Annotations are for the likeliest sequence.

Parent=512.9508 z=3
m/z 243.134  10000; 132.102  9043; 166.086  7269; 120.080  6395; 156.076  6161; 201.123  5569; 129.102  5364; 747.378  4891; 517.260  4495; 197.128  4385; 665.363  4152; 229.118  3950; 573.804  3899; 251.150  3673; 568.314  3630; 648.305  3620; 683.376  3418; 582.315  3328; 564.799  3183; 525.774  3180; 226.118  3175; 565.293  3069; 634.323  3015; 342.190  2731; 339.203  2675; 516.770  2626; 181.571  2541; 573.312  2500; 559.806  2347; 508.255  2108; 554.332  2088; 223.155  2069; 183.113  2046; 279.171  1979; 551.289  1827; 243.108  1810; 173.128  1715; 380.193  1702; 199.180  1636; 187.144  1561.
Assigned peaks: {"132.10": "y1", "251.15": "b2", "380.19": "b3", "525.77": "b9 2+", "582.32": "b10 2+", "243.13": "y2-H2O", "516.77": "b9-H2O 2+", "517.26": "b9-NH3 2+", "573.31": "b10-H2O 2+", "573.80": "b10-NH3 2+", "223.16": "a2"}
Assignment: HLEKNVNQSLLEL (0.90)
Mods: none; Formula: C67H113N19O22; Monoisotopic mass: 1535.8308 Da; Mass error: -0.1 ppm; Share of listed intensity explained: 32%; Backbone bonds with an ion: 5 of 12; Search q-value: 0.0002; Taxon: Homo sapiens; Observed mass: 1535.831 Da

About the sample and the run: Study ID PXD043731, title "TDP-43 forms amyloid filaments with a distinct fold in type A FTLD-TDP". Sample from Homo sapiens. The protease used was chymotrypsin. Fragmentation: HCD; instrument: Orbitrap Eclipse.